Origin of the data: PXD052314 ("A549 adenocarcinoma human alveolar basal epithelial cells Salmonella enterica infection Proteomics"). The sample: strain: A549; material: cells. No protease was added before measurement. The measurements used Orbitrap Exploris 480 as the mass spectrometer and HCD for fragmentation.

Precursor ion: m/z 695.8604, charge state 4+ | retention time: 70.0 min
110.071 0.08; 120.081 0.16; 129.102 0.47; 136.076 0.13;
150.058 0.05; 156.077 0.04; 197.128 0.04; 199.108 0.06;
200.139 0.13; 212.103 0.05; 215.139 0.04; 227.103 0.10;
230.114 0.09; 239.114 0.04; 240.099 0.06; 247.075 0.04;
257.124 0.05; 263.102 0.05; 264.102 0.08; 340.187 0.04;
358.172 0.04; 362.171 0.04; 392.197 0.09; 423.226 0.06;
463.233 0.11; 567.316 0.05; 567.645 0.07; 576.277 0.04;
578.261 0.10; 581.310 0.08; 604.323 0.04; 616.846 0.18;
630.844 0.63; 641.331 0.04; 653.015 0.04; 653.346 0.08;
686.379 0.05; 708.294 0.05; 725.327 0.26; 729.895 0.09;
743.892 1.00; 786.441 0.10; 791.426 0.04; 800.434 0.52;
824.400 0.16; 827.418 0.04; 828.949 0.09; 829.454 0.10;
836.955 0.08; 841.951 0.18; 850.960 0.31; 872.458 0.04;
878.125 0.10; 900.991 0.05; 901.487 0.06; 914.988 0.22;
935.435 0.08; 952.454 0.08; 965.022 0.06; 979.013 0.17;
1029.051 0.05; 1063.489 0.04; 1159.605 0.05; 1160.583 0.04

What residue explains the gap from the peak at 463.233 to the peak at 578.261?
The two peaks differ by 115.028; this matches aspartate (D), residue mass 115.027.

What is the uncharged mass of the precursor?
In daltons, 2779.412, from (m/z − 1.00728) × 4.

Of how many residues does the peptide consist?
It contains 24 residues.

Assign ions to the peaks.
  743.892 b13++
  630.844 b11++
  800.434 b14++
  850.960 b15++
  725.327 y6
  914.988 b16++
  841.951 b15-H2O++
  979.013 b17++
  120.081 immonium F
  824.400 y7
  136.076 immonium Y
  200.139 internal AK
  463.233 y4
  227.103 internal PE
  578.261 y5
  230.114 internal TQ
  392.197 y3
  581.310 b10++
  264.102 y2
  653.346 b17+++ isotope
  935.435 y8-NH3
  952.454 y8
  567.645 b15+++
  199.108 internal PE-CO
  150.058 y1
  1159.605 b20++
  257.124 internal QQ
  212.103 internal TQ-H2O
  263.102 internal FD
  197.128 internal VP
  653.015 b17+++
  791.426 b14-H2O++
  247.075 y2-NH3
  827.418 y21+++
  358.172 internal TQQ
  1063.489 y9-NH3
  340.187 internal PEL
  215.139 internal LT
  362.171 internal VFD

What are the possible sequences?
RGSQQYRALTVPELTQQVFDAKNM
Confidence: 99%
Other contenders: none found

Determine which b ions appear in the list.
b10, b11, b13, b14, b15, b16, b17 and b20.

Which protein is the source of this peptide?
Tubulin beta chain (TUBB, P07437, Homo sapiens), residues 276 to 299.

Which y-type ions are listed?
y1, y2, y3, y4, y5, y6, y7, y8 and y21.

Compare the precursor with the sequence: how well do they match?
m/z calculated: 695.8592. Resulting error: +1.8 ppm.